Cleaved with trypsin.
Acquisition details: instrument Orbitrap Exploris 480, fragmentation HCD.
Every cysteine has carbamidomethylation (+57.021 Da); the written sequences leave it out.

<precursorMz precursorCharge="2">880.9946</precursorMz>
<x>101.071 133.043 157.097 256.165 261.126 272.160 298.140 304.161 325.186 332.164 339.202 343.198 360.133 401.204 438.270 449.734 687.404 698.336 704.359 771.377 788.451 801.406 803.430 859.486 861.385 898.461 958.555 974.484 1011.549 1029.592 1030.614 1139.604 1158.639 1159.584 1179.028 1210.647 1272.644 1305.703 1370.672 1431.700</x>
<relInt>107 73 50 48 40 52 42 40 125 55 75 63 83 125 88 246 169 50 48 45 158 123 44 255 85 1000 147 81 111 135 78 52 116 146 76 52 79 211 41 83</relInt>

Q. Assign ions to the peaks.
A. 859.486 y9; 1305.703 y13; 687.404 y7; 788.451 y8; 958.555 y10; 1029.592 y11; 325.186 b4-H2O; 1158.639 y12; 438.270 b5-H2O; 343.198 b4; 157.097 b2; 256.165 b3; 803.430 b8

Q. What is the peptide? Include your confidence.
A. GVVSIFEAVATPTAALSK (0.99)
Probable co-eluting peptide: TGIEPEAYLGQICAQLPPSALEER (3+, m/z 881.45): 272.160 b3; 304.161 y2; 401.204 b4; 698.336 b7; 704.359 y6; 801.406 y7; 898.461 y8; 974.484 b9; 1011.549 y9; 1139.604 y10; 1210.647 y11; 1272.644 b12; 1370.672 y12